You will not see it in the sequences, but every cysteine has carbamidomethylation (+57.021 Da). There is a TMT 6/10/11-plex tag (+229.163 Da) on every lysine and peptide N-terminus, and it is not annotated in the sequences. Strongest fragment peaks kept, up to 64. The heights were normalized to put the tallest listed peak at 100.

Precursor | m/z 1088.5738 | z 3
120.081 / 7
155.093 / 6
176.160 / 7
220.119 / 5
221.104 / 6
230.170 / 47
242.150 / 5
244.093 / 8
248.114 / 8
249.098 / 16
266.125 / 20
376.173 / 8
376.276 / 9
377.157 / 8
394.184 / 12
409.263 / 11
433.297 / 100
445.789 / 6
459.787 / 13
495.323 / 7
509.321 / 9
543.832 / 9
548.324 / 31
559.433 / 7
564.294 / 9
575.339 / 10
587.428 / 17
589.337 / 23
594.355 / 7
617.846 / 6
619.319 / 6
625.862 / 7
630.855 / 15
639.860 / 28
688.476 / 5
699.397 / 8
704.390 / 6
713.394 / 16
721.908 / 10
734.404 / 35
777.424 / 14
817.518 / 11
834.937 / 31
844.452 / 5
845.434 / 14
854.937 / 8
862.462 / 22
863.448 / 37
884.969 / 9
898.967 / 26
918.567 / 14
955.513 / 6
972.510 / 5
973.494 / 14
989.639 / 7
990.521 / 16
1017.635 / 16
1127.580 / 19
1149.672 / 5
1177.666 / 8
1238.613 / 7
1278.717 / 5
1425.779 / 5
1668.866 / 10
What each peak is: 433.297 = y2, 230.170 = whole tag, 863.448 = b11++, 734.404 = y4, 548.324 = y3, 834.937 = b10++, 639.860 = b7++, 898.967 = b12++, 589.337 = b6++, 862.462 = y5, 266.125 = internal QH, 1127.580 = y7, 587.428 = b1, 990.521 = y6, 713.394 = b8++, 1017.635 = b5, 630.855 = b7-H2O++, 973.494 = y6-NH3, 845.434 = y5-NH3, 777.424 = b9++, 918.567 = b4, 459.787 = b4++, 394.184 = internal QHQ, 817.518 = b3, 409.263 = b3++, 1668.866 = b10, 509.321 = b5++, 564.294 = y7++, 376.276 = y1, 244.093 = internal QD, 1177.666 = b6, 854.937 = b11-NH3++, 559.433 = a1, 989.639 = a5, 1238.613 = y8-NH3, 120.081 = imm. F, 704.390 = b8-H2O++, 955.513 = b13++, 619.319 = y8-H2O++, 844.452 = y5-H2O, 1425.779 = b8, 1149.672 = a6, 242.150 = internal GAL, 1278.717 = b7, 688.476 = b2, 972.510 = y6-H2O
Best candidate: KTETVCTFQDGALVQHQQWDGK
Assignment confidence: confident
Modified residues: only the fixed ones | Error: -0.5 ppm | Intensity explained: 84% | Bond coverage: 20 of 21 | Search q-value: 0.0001 | Observed mass: 3262.700 Da

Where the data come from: Material from Mus musculus was analysed. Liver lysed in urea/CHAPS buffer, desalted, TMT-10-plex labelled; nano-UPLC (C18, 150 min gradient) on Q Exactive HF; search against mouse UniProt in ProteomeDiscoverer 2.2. Recorded for this sample: material: liver. Peptides were generated by digestion with trypsin. The mass spectrometer used for acquisition was Q Exactive HF.